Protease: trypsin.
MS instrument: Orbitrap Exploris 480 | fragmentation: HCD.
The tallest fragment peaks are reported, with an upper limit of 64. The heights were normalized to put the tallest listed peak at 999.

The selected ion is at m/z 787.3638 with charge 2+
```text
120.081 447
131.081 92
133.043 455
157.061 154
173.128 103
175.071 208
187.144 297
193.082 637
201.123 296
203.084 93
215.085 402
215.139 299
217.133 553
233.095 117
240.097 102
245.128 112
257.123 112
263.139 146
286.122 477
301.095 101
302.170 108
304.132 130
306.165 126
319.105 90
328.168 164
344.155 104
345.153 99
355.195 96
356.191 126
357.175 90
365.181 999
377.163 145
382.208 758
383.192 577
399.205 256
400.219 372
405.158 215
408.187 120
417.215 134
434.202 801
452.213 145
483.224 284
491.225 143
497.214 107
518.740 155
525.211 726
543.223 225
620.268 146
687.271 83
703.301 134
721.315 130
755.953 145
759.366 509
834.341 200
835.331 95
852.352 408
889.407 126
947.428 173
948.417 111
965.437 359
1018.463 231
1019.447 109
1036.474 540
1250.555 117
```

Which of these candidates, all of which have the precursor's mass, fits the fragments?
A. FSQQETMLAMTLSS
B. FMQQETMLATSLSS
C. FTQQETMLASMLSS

A, which is FSQQETMLAMTLSS. Ion matches (b and y): 8 for A, 2 for B and 2 for C.

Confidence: high
Ion assignments: 193.082 -> y2, 1036.474 -> b9, 286.122 -> AMT-H2O internal, 120.081 -> imm. F, 852.352 -> b7, 965.437 -> b8, 1018.463 -> b9-H2O, 175.071 -> y2-H2O, 834.341 -> b7-H2O, 947.428 -> b8-H2O, 620.268 -> b5, 491.225 -> b4, 417.215 -> TMLA internal, 703.301 -> b6-H2O, 304.132 -> AMT internal, 721.315 -> b6, 306.165 -> y3, 1250.555 -> b11-H2O, 948.417 -> b8-NH3, 1019.447 -> b9-NH3, 302.170 -> TLS internal, 344.155 -> SQQ internal, 345.153 -> b3-H2O, 835.331 -> b7-NH3